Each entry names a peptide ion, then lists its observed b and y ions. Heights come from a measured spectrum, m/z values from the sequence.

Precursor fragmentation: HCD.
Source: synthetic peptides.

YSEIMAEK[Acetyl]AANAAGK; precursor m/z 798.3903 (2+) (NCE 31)
```
#1 147.113	0.07 "y_1"
#2 204.134	0.24 "y_2"
#3 251.103	0.25 "b_2"
#4 275.171	0.22 "y_3"
#5 346.208	0.21 "y_4"
#6 380.145	0.77 "b_3"
#7 460.251	0.31 "y_5"
#8 493.229	0.19 "b_4"
#9 531.289	0.28 "y_6"
#10 552.279	0.05 "y_11++"
#11 602.326	0.59 "y_7"
#12 772.431	0.42 "y_8"
#13 901.474	0.60 "y_9"
#14 972.511	1.00 "y_10"
#15 1103.551	0.89 "y_11"
#16 1216.635	0.21 "y_12"
#17 1345.678	0.07 "y_13"
```

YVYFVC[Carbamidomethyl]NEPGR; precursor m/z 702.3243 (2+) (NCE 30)
```
#1 175.119	0.07 "y_1"
#2 232.140	0.01 "y_2"
#3 263.139	0.60 "b_2"
#4 329.193	0.39 "y_3"
#5 366.658	0.02 "y_6++"
#6 416.193	0.01 "y_7++"
#7 426.202	0.22 "b_3"
#8 458.236	0.09 "y_4"
#9 489.727	0.03 "y_8++"
#10 571.258	0.05 "y_9++"
#11 572.279	0.17 "y_5"
#12 573.271	0.08 "b_4"
#13 732.309	0.85 "y_6"
#14 831.378	0.81 "y_7"
#15 832.370	0.09 "b_6"
#16 978.446	0.75 "y_8"
#17 1141.510	1.00 "y_9"
#18 1240.578	0.04 "y_10"
```

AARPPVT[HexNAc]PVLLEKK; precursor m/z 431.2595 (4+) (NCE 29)
```
#1 147.113	0.15 "y_1"
#2 198.621	0.03 "b_4++"
#3 247.148	0.22 "b_5++"
#4 275.208	0.25 "y_2"
#5 296.682	0.15 "b_6++"
#6 299.183	0.19 "b_3"
#7 396.235	0.20 "b_4"
#8 404.250	0.11 "y_3"
#9 413.773	0.92 "y_7++"
#10 517.334	0.28 "y_4"
#11 592.357	1.00 "b_6"
#12 630.419	0.70 "y_5"
#13 729.487	0.30 "y_6"
#14 826.540	0.99 "y_7"
```

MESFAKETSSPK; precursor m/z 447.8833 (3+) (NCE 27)
```
#1 147.113	0.03 "y_1"
#2 244.166	0.17 "y_2"
#3 261.090	0.18 "b_2"
#4 331.198	0.04 "y_3"
#5 348.122	0.02 "b_3"
#6 388.711	0.05 "y_7++"
#7 418.230	0.04 "y_4"
#8 424.230	0.12 "y_8++"
#9 497.764	0.15 "y_9++"
#10 519.277	0.12 "y_5"
#11 541.280	1.00 "y_10++"
#12 605.801	0.91 "y_11++"
#13 648.320	0.19 "y_6"
#14 776.415	0.09 "y_7"
#15 847.452	0.11 "y_8"
#16 994.520	0.02 "y_9"
```

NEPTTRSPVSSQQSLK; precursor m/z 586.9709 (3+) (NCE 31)
```
#1 147.113	0.03 "y_1"
#2 244.093	0.11 "b_2"
#3 260.197	0.01 "y_2"
#4 347.229	0.02 "y_3"
#5 475.287	0.01 "y_4"
#6 608.836	0.01 "y_11++"
#7 659.360	0.04 "y_12++"
#8 690.378	0.03 "y_6"
#9 709.884	0.09 "y_13++"
#10 758.410	1.00 "y_14++"
#11 777.410	0.11 "y_7"
#12 973.531	0.01 "y_9"
```

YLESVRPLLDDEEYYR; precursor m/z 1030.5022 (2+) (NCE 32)
```
#1 175.119	0.43 "y_1"
#2 277.155	0.28 "b_2"
#3 338.182	0.08 "y_2"
#4 493.229	0.08 "b_4"
#5 501.246	0.31 "y_3"
#6 630.288	0.28 "y_4"
#7 715.862	0.06 "b_12++"
#8 734.857	0.08 "y_11++"
#9 748.399	0.35 "b_6"
#10 759.331	1.00 "y_5"
#11 827.907	0.64 "y_13++"
#12 874.358	0.73 "y_6"
#13 892.429	0.09 "y_14++"
#14 989.385	0.14 "y_7"
#15 1071.620	0.10 "b_9"
#16 1102.469	0.14 "y_8"
#17 1186.647	0.76 "b_10"
#18 1215.553	0.07 "y_9"
#19 1301.674	0.78 "b_11"
#20 1312.606	0.97 "y_10"
#21 1430.716	0.15 "b_12"
#22 1559.759	0.37 "b_13"
#23 1722.822	0.15 "b_14"
#24 1885.885	0.13 "b_15"
```